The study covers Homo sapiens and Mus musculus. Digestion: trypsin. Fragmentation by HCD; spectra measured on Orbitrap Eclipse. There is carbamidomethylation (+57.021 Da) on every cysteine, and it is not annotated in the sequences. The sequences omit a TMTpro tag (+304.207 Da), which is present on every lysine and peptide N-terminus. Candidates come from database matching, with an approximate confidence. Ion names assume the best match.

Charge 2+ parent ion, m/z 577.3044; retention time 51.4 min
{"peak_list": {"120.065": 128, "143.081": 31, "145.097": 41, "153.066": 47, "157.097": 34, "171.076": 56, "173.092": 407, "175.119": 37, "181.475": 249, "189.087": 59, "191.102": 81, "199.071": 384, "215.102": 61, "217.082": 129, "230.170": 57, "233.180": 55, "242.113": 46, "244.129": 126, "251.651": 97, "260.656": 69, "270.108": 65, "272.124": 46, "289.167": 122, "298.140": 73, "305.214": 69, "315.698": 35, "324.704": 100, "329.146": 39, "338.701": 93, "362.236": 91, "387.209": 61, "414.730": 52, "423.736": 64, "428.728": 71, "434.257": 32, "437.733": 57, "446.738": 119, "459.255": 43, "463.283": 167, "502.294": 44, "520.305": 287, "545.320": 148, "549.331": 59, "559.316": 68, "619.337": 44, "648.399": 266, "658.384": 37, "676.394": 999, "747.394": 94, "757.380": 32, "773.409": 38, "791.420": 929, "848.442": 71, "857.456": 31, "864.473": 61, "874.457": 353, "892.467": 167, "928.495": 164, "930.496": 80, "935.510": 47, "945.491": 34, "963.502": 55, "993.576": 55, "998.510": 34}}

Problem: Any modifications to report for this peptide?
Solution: No, none.

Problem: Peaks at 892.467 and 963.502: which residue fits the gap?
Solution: The residue matching the gap of 71.035 is alanine (A), residue mass 71.037.

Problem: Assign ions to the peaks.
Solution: 120.065 y1, 143.081 AA internal, 157.097 GV internal, 173.092 y2-H2O, 189.087 DT-CO internal, 191.102 y2, 199.071 DT-H2O internal, 215.102 VD internal, 217.082 DT internal, 244.129 y3-H2O, 272.124 GVD internal, 305.214 intact tag, 329.146 GGVD internal, 362.236 b1, 463.283 b2, 502.294 b3-H2O, 520.305 b3, 559.316 b4-H2O, 648.399 a5, 658.384 b5-H2O, 676.394 b5, 773.409 b6-H2O, 791.420 b6, 864.473 a7, 874.457 b7-H2O, 892.467 b7, 935.510 a8, 945.491 b8-H2O, 963.502 b8

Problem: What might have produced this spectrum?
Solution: GTGGVDTAAT, probability 0.99

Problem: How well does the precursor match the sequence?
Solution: Compared with the calculated m/z (577.3046), the error amounts to -0.4 ppm.

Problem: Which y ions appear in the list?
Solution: y1 and y2.

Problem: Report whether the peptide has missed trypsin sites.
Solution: Missed sites: 0.